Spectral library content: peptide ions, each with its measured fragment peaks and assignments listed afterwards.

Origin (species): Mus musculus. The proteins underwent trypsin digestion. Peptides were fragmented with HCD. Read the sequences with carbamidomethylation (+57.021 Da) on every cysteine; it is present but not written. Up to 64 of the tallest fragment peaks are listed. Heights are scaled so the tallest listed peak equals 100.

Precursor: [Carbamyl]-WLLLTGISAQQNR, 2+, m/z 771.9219
126.092 2
133.086 4
140.107 5
154.123 25
157.134 8
158.117 2
159.091 5 immonium W
170.118 8
171.149 43
172.133 4
175.119 6 y1
187.087 27
188.128 3
199.180 4 internal LL-28
202.097 5 a1
210.148 3
215.139 3 internal LT
226.118 5
227.175 6 internal LL
230.092 58 b1
269.186 4
272.175 3
289.161 3 y2
295.201 3
296.185 3
300.172 6
305.222 2
305.658 2
307.238 15
309.217 7
310.200 3
313.212 6
315.182 2 a2
323.232 8
324.216 2
324.264 4
327.228 15
340.260 1 internal LLL
341.243 15
343.176 100 b2
411.248 6
413.256 4
417.219 6 y3
425.264 4
428.266 2 a3
456.260 47 b3
480.347 2
545.280 9 y4
569.344 8 b4
616.317 16 y5
670.395 3 b5
703.348 40 y6
709.402 7 b6-18
816.431 13 y7
856.429 4 y8-17
873.453 58 y8
956.489 3 y9-18
957.476 4 y9-17
974.501 73 y9
1069.574 5 y10-18
1087.585 40 y10
1182.658 3 y11-18
1200.671 18 y11
1313.747 7 y12
Confidence: good, 90%

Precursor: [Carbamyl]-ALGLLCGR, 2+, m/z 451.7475
100.458 1
101.060 4
102.068 4
112.087 1 immonium R-17
115.051 12 b1
120.081 1
124.081 3
126.091 3
131.118 1
133.043 2 immonium C(cam)
133.086 16
138.091 1
141.102 3
143.118 6 internal LG-28
145.086 1
148.125 1
154.123 22
156.102 10
157.134 20
158.093 2 y1-17
170.117 2
171.113 3 internal LG
171.149 20
175.119 8 y1
177.112 6
183.113 1
185.128 7
200.139 5 a2
211.144 2
228.134 25 b2
232.141 7 y2
238.155 1
242.151 7
264.159 9
265.191 7
274.122 3 internal LC
279.171 1
279.208 1
282.170 6
284.197 4 internal LGL
285.156 31 b3
289.227 2
290.211 2
306.254 4
307.238 36
309.673 1 y5^2+
324.265 9
358.213 1
375.144 10 y3-17
391.222 1
392.171 23 y3
398.240 3 b4
417.237 1
434.268 1
434.302 4
470.215 1
488.227 3 y4-17
505.255 57 y4
584.352 2
588.309 1
618.339 20 y5
658.334 4 y6-17
675.361 100 y6
788.444 21 y7
Confidence: good, 90%

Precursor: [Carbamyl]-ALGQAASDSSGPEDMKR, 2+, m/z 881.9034
120.081 12
129.103 4
147.113 4
175.119 13 y1
186.088 5
225.882 16
228.134 40 b2
231.113 6
249.124 5
257.125 7 internal GQA
260.106 14
276.135 14
285.157 15 b3
289.133 5
299.172 32 internal LGQ
302.182 6
307.144 99
311.172 13
330.181 6
331.178 4
332.160 5
359.171 56
370.208 13 internal LGQA
375.201 4
377.182 46
406.184 5
406.212 100
410.239 14
413.216 25 b4
428.252 4
430.245 15
431.228 5
434.255 19 y3
441.248 6
448.256 25
458.240 100
467.224 4 b5-17
476.251 49
484.252 33 b5
505.279 25
512.287 4
547.325 4
549.282 7 y4
557.307 22
563.135 4
575.319 21
606.329 18
717.339 5
735.351 6
753.396 7
768.342 7 y15^2+
775.377 7 y6
790.450 5
824.885 12 y16^2+
832.401 21 y7
860.404 7
863.443 6
919.431 15 y8
1006.462 42 y9
1121.486 25 y10
1208.521 68 y11
1279.559 58 y12
1350.595 56 y13
1535.677 6 y15
Confidence: good, 85%